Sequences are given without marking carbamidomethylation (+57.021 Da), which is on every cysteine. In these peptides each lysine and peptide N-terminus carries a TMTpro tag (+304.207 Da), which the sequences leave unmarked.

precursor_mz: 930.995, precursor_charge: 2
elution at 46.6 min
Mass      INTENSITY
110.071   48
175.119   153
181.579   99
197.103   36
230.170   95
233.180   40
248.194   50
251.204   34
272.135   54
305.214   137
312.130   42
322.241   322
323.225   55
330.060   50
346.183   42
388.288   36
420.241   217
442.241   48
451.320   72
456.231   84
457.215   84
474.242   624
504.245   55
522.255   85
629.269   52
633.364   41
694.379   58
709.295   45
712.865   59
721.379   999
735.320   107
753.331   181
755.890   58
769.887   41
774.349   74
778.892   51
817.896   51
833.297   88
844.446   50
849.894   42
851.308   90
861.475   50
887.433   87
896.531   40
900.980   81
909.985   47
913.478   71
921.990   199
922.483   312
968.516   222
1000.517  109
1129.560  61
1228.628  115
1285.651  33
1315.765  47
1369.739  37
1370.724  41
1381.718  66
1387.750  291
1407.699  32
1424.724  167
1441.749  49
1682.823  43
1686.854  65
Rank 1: N(deam)GRVEIIANDQGNR (99%)
Mods: deamidation on N1; Formula: C70[13C]7H130N24[15N]2O27; Bond coverage: 9 of 13; Species: Mus musculus; Observed mass: 1859.975 Da; Order not fixed by the main ion series: G2-R3, A8-D10, G12-N13
Assignments: 175.119 = y1 +R, 346.183 = y3 +GN, 474.242 = y4 +Q, 774.349 = y7 +AND, 887.433 = y8 +I, 1000.517 = y9 +I, 1129.560 = y10 +E, 1228.628 = y11 +V, 1441.749 = y13 +GR, 721.379 = y13(2+), 420.241 = b1 +N(deam), 633.364 = b3 +GR, 861.475 = b5 +VE, 1387.750 = b10, 694.379 = b10(2+), 272.135 = y2-NH3, 456.231 = y4-H2O, 457.215 = y4-NH3, 1424.724 = y13-NH3, 712.865 = y13-NH3(2+), 844.446 = b5-NH3, 1369.739 = b10-H2O, 1370.724 = b10-NH3, 921.990 = precursor-H2O(2+), 922.483 = precursor-NH3(2+), 442.241 = internal GRVE, 305.214 = whole tag

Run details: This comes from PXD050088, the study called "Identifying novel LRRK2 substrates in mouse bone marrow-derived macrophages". The biological source of the sample is Mus musculus. Experimental condition: material: bone marrow-derived macrophages. The digesting enzyme was trypsin. Fragmentation was carried out by HCD, with Orbitrap Eclipse as the instrument.